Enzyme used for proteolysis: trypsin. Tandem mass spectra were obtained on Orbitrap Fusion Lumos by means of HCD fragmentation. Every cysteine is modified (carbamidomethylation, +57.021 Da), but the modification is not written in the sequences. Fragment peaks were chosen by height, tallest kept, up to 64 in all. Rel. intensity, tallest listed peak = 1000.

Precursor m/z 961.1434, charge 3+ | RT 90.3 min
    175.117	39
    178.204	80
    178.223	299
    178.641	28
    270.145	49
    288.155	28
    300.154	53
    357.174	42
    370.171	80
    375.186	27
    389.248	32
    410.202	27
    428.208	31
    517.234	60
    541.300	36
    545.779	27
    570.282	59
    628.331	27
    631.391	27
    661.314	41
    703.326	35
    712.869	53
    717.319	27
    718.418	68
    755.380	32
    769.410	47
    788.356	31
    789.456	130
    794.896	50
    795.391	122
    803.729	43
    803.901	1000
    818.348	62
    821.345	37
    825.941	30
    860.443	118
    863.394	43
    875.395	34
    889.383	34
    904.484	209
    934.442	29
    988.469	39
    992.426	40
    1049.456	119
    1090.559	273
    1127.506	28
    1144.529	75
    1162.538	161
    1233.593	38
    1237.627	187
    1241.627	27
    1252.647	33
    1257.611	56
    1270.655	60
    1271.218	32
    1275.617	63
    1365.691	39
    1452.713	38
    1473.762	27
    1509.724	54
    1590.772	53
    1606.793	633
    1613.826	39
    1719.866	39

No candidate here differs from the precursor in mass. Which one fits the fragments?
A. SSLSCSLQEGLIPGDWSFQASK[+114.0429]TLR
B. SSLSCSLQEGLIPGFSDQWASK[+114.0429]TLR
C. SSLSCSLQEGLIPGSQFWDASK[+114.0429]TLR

C
Ion matches (b and y): 19 for A, 19 for B and 24 for C.

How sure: confident, 99%
Peak identities:
* 803.901 = y13^2+
* 1606.793 = y13
* 1090.559 = y8
* 904.484 = y7
* 1237.627 = y9
* 1162.538 = b11
* 789.456 = y6
* 795.391 = y13-17^2+
* 1049.456 = b10
* 860.443 = y14^2+
* 370.171 = int PGSQ
* 1144.529 = b11-18
* 718.418 = y5
* 1275.617 = b12
* 1257.611 = b12-18
* 1509.724 = y12
* 300.154 = int EGL
* 794.896 = y13-18^2+
* 270.145 = b3-18
* 863.394 = b8
* 357.174 = b4-18
* 992.426 = b9
* 1719.866 = y14
* 1365.691 = y10
* 175.117 = y1
* 1452.713 = y11
* 389.248 = y3
* 755.380 = y12^2+
* 288.155 = b3
* 717.319 = b7-18
* 545.779 = y8^2+
* 375.186 = b4
* 631.391 = y4